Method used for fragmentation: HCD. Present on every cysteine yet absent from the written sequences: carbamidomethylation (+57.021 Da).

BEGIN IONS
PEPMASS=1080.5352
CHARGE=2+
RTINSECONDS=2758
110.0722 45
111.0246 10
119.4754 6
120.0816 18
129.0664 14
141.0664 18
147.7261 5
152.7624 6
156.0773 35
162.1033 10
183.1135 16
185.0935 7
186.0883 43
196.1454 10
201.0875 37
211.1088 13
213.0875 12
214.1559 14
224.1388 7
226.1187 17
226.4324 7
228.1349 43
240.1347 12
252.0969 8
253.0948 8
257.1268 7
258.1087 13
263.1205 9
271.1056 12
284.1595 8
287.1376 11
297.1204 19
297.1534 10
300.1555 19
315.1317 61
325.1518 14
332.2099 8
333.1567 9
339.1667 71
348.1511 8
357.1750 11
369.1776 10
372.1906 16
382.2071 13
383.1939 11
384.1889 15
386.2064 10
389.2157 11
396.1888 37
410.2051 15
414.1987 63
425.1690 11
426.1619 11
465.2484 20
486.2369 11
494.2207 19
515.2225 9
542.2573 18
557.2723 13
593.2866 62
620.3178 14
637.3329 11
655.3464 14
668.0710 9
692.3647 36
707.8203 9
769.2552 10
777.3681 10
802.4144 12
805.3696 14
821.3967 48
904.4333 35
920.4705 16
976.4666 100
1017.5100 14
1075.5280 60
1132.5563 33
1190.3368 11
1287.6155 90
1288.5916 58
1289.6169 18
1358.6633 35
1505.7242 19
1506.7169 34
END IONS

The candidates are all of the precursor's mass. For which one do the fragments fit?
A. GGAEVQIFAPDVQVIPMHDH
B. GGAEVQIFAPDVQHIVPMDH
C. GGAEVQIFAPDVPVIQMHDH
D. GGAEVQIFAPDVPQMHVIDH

D, i.e. GGAEVQIFAPDVPQMHVIDH.

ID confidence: almost certain
Fragment matches: 976.4666 -> y8 | 1287.6155 -> y11 | 339.1667 -> int EVQ-H2O | 414.1987 -> b5 | 593.2866 -> int PQMHV | 315.1317 -> b4 | 1075.5280 -> y9 | 110.0722 -> immonium H | 186.0883 -> b3 | 228.1349 -> int VQ | 201.0875 -> int AE | 396.1888 -> b5-H2O | 1358.6633 -> y12 | 156.0773 -> y1 | 1506.7169 -> y13 iso1 | 465.2484 -> y4-H2O | 1505.7242 -> y13 | 300.1555 -> int AEV | 494.2207 -> int PQMH | 297.1204 -> b4-H2O | 542.2573 -> b6 | 120.0816 -> immonium F | 226.1187 -> int PQ | 384.1889 -> y3 | 655.3464 -> b7 | 620.3178 -> y5 | 129.0664 -> int GA | 258.1087 -> int GAE | 271.1056 -> y2 | 213.0875 -> int PD | 802.4144 -> b8 | 357.1750 -> int EVQ | 287.1376 -> a4 | 383.1939 -> int APDV | 637.3329 -> b7-H2O | 386.2064 -> a5 | 253.0948 -> y2-H2O | 185.0935 -> int PD-CO